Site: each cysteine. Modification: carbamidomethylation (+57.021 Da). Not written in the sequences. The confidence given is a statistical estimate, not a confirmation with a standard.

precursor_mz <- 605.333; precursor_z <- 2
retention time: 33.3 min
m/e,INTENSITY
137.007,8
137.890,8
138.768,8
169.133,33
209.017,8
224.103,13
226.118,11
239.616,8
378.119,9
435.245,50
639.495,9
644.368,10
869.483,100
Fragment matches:
644.368,y(6)+
869.483,y(8)+
435.245,y(8)++
224.103,b(3)-H2O+
226.118,internal-PQ
Candidate peptides:
* GSPVPQVEAVAR: toss-up, 60%
* anything else: toss-up, 40%

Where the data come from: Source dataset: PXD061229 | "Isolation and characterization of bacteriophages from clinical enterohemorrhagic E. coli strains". Sample conditions: organism: Escherichia phage; strain: phi296; material: CsCl-purified phage particles; shiga toxin gene: absent. Proteolysis was carried out with trypsin. Which instrument and fragmentation? Orbitrap Fusion Lumos and HCD.